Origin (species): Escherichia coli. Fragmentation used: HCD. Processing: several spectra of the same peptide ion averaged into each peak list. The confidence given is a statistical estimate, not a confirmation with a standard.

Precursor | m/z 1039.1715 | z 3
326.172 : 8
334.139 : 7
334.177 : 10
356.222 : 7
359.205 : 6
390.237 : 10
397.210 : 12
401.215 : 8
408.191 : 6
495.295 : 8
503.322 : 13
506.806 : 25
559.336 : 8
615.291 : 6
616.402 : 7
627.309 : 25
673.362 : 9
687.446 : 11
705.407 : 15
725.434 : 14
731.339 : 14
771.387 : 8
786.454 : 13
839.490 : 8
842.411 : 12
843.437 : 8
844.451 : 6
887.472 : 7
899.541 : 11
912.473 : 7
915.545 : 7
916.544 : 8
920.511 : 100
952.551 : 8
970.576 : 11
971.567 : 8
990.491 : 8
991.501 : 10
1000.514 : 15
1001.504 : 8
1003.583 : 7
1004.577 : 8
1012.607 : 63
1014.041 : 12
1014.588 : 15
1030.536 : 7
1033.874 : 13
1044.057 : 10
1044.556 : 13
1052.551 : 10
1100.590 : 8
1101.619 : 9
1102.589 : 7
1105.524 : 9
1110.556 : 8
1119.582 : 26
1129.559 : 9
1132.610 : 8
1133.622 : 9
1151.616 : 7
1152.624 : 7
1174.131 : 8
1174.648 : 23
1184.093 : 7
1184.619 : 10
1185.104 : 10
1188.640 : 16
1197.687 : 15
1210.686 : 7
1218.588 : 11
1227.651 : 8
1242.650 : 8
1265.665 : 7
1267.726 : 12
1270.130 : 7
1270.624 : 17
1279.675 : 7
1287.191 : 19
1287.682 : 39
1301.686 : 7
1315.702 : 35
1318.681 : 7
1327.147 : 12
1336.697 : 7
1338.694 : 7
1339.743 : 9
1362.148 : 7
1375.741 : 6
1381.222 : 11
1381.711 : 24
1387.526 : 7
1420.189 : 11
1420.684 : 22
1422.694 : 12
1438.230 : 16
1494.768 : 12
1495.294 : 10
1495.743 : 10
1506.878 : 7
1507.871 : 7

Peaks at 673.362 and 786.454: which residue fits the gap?
The residue mass of leucine or isoleucine (L/I) is 113.084, which matches the gap of 113.092.

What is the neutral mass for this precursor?
Neutral mass = 3 × (m/z − 1.00728) = 3114.493 Da.

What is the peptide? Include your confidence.
LYGENGDEPDADPGRDLLSMAIINAALER (99%)

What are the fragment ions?
559.34 = y5; 673.36 = y6; 786.45 = y7; 899.54 = y8; 970.58 = y9; 1101.62 = y10; 1188.64 = y11; 920.51 = y17^2+; 1119.58 = y21^2+; 1184.09 = y22^2+; 1270.13 = y24^2+; 1327.15 = y25^2+; 1420.19 = y27^2+; 334.18 = b3; 952.55 = y9-H2O; 1110.56 = y21-H2O^2+; 971.57 = y9 13C; 1270.62 = y24^2+ 13C; 1420.68 = y27^2+ 13C

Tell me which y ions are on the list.
y5, y6, y7, y8, y9, y10, y11, y17, y21, y22, y24, y25 and y27.

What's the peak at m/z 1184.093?
m/z 1184.093 = y22^2+; the last 22 residues (EPDADPGRDLLSMAIINAALER), charge 2+.

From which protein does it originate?
Gamma-glutamyl-gamma-aminobutyrate hydrolase PuuD (puuD, P76038), residues 78 to 106.